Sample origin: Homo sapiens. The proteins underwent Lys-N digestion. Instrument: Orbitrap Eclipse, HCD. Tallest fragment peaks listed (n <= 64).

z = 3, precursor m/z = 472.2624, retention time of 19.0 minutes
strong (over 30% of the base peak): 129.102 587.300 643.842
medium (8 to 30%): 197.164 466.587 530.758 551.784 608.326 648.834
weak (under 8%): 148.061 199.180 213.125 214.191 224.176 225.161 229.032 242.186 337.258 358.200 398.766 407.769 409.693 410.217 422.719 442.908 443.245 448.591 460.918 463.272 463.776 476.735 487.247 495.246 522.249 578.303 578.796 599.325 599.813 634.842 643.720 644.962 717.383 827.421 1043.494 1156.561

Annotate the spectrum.
358.200 -> y6++; 422.719 -> y7++ +E; 487.247 -> y8++ +E; 530.758 -> y9++ +S; 587.300 -> y10++ +L; 643.842 -> y11++ +I; 242.186 -> b2 +KI; 522.249 -> y9-NH3++; 1156.561 -> y10-NH3; 634.842 -> y11-H2O++; 224.176 -> b2-H2O; 225.161 -> b2-NH3; 337.258 -> b3-H2O; 214.191 -> a2; 466.587 -> precursor-NH3+++; 443.245 -> internal ILSE

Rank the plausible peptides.
KILSEEGRRQQA (prob. 0.99)

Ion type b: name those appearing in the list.
b2.

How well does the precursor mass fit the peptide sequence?
That is an error of -2.4 ppm, since the calculated m/z is 472.2636.